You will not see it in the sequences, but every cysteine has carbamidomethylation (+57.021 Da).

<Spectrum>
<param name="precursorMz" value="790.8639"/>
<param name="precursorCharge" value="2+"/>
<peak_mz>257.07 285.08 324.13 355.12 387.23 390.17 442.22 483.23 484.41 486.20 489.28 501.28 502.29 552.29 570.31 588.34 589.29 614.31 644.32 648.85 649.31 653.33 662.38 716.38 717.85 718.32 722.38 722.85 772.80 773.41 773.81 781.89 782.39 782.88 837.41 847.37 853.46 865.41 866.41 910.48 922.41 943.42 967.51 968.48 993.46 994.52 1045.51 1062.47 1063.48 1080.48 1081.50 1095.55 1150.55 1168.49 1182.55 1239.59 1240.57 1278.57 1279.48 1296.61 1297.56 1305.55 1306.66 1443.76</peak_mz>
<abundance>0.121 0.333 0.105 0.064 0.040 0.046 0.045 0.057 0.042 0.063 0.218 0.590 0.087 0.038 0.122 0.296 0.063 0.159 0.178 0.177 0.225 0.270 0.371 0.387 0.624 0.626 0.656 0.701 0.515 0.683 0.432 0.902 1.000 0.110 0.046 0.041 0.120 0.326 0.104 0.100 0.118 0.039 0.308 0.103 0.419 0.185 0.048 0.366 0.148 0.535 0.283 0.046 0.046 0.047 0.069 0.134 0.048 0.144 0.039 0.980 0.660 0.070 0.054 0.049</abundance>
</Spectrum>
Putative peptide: HFGGSQGGHGASPQEK 0.99
Modifications: none
Formula: C66H97N23O23
Calculated mass: 1579.7128 Da
Intensity explained: 65%
Order not fixed by the main ion series: P13-Q14
Annotation: 1296.61 = y14+ | 781.89 = parent-H2O++ | 1297.56 = y14+ iso1 | 722.38 = y15++ | 717.85 = b15++ | 501.28 = y4+ | 1080.48 = b12+ | 993.46 = b11+ | 716.38 = y7+ | 1062.47 = b12-H2O+ | 285.08 = b2+ | 865.41 = b9+ | 967.51 = y10+ | 588.34 = y5+ | 1081.50 = b12+ iso1 | 653.33 = b7-H2O+ | 994.52 = b11+ iso1 | 648.85 = y14++ | 614.31 = b6+ | 1278.57 = y14-H2O+ | 1239.59 = y13+ | 570.31 = y5-H2O+ | 257.07 = a2+ | 853.46 = y8+ | 922.41 = b10+ | 324.13 = b3-H2O+ | 866.41 = b9+ iso1 | 968.48 = y10+ iso1 | 910.48 = y9+ | 502.29 = y4+ iso1 | 1305.55 = b14+ | 1182.55 = y12+ | 589.29 = y5+ iso1 | 486.20 = b5+ | 483.23 = y4-H2O+ | 1306.66 = b14+ iso1 | 1443.76 = y15+ | 1240.57 = y13+ iso1 | 837.41 = a9+ | 1095.55 = y11+ | 847.37 = b9-H2O+ | 387.23 = y3-NH3+ | 1279.48 = y14-H2O+ iso1

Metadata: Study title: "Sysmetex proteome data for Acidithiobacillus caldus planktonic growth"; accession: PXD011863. The sample was sourced from Acidithiobacillus caldus. Conditions of this sample: material: planktonic cells. The digest was prepared with trypsin. The instrument used was LTQ Orbitrap Elite. Fragment tolerance: 0.5 m/z.